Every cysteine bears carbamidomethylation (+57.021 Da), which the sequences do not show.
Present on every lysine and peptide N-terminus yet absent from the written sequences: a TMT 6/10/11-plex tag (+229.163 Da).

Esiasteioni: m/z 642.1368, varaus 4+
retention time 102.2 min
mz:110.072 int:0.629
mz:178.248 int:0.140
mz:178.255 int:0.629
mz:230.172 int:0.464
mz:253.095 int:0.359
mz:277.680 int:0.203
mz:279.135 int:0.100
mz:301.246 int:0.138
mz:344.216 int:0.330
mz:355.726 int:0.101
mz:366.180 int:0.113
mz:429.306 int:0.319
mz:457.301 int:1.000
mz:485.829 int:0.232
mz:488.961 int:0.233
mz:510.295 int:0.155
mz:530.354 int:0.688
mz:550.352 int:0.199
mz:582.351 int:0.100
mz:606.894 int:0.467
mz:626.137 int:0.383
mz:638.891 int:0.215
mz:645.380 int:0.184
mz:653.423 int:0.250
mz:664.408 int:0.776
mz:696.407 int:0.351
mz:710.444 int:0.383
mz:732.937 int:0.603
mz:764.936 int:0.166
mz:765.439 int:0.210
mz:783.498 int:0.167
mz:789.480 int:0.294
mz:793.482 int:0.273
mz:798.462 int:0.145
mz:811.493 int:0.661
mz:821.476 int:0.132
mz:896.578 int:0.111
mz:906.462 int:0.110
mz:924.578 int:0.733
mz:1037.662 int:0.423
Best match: NIPVGTLLHN[+0.9840]IEM[+15.9949]KPGK
Confidence: 98%
Mods: deamidation on N10 and oxidation on M13
Chemical formula: C107[13C]12H200N25[15N]3O31S
Precursor error: +8.3 ppm
Matched intensity: 85%
Cleavages seen: 11 of 16
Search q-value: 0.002
Protein match: Large ribosomal subunit protein uL2 (rplB, B8G1W9)
Precursor neutral mass: 2564.518 Da
Annotation:
m/z 110.072: immonium H
m/z 230.172: intact tag
m/z 253.095: internal-HN[+0.9840]
m/z 344.216: b1
m/z 366.180: internal-LHN[+0.9840]
m/z 429.306: a2
m/z 457.301: b2
m/z 510.295: y9^3
m/z 530.354: y3
m/z 550.352: y6-64^2
m/z 582.351: y6^2
m/z 606.894: y7-64^2
m/z 626.137: parent-64^4
m/z 638.891: y7^2
m/z 645.380: b10^2
m/z 653.423: b4
m/z 664.408: y8-64^2
m/z 696.407: y8^2
m/z 710.444: b5
m/z 732.937: y9-64^2
m/z 764.936: y9^2
m/z 765.439: y9^2+i
m/z 783.498: a6
m/z 789.480: y10-64^2
m/z 793.482: b6-18
m/z 811.493: b6
m/z 821.476: y10^2
m/z 896.578: a7
m/z 924.578: b7
m/z 1037.662: b8

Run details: The analysed material came from Desulfitobacterium hafniense DCB-2. Conditions of this sample: strain: DCB-2; material: cells; extract: OFF-Gel peptide fraction; fraction: 09. Protease: trypsin. The instrument in this experiment was Orbitrap Fusion Lumos; ions were fragmented by HCD.